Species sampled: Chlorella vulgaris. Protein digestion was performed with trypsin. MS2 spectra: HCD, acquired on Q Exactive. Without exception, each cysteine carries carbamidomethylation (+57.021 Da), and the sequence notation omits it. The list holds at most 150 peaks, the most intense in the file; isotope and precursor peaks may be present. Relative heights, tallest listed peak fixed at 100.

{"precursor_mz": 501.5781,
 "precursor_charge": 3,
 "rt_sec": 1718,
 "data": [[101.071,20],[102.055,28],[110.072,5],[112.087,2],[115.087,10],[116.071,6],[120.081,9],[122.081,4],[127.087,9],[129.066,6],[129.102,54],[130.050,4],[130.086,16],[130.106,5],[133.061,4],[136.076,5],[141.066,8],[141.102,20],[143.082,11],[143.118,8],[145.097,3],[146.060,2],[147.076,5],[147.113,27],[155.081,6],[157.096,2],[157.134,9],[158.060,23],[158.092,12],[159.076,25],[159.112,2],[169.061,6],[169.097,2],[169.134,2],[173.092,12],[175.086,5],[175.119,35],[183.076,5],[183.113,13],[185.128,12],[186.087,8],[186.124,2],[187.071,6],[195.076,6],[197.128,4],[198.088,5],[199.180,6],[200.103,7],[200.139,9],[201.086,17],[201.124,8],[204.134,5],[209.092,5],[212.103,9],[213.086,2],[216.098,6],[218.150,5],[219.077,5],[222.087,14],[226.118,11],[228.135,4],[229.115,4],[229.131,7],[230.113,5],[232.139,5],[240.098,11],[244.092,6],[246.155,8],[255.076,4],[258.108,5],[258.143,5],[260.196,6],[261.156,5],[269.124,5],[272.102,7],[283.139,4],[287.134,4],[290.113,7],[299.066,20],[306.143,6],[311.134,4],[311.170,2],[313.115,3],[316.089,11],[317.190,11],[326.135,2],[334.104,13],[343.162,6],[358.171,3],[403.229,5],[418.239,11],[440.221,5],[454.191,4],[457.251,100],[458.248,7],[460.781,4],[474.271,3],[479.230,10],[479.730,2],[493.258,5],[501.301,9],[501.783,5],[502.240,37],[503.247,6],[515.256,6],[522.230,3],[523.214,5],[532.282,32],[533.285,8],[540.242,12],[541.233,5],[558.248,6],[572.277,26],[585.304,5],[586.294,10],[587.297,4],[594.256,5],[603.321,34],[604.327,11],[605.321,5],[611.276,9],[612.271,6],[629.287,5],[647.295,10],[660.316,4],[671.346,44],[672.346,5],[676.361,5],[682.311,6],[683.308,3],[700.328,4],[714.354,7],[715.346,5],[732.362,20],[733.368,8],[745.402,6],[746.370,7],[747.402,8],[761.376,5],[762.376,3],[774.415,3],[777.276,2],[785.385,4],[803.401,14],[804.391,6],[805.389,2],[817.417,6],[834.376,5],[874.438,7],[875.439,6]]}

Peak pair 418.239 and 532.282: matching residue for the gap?
The match is asparagine (N): gap 114.043, residue mass 114.043.

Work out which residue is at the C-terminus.
Arginine, symbol R.

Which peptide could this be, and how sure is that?
QVDQSAAAEANTAAR
Certainty: 99%

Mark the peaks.
y1+ 175.12 | y2+ 246.16 | y3+ 317.19 | y4+ 418.24 | y5+ 532.28 | y6+ 603.32 | y7+ 732.36 | y8+ 803.40 | y9+ 874.44 | b2+ 228.14 | b3+ 343.16 | b5+ 558.25 | b6+ 629.29 | b7+ 700.33 | y1-NH3+ 158.09 | y2-NH3+ 229.13 | y5-NH3+ 515.26 | y6-H2O+ 585.30 | y6-NH3+ 586.29 | y7-H2O+ 714.35 | y7-NH3+ 715.35 | y7-NH3++ 358.17 | y8-H2O+ 785.39 | y12-NH3++ 572.28 | b3-NH3+ 326.14 | b4-NH3+ 454.19 | b5-H2O+ 540.24 | b6-H2O+ 611.28 | b7-H2O+ 682.31 | a1+ 101.07 | a2+ 200.14 | int. SAA-H2O 212.10 | int. SAA 230.11 | int. QSA-H2O 269.12 | int. QSA 287.13 | Imm-E 102.06 | Imm-R-NH3 112.09 | y5+ M+1 533.29 | y6-NH3+ M+1 587.30 | y6+ M+1 604.33 | b7-H2O+ M+1 683.31 | y7+ M+1 733.37 | y9+ M+1 875.44

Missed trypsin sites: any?
The peptide contains none.

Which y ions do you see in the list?
y1, y2, y3, y4, y5, y6, y7, y8 and y9.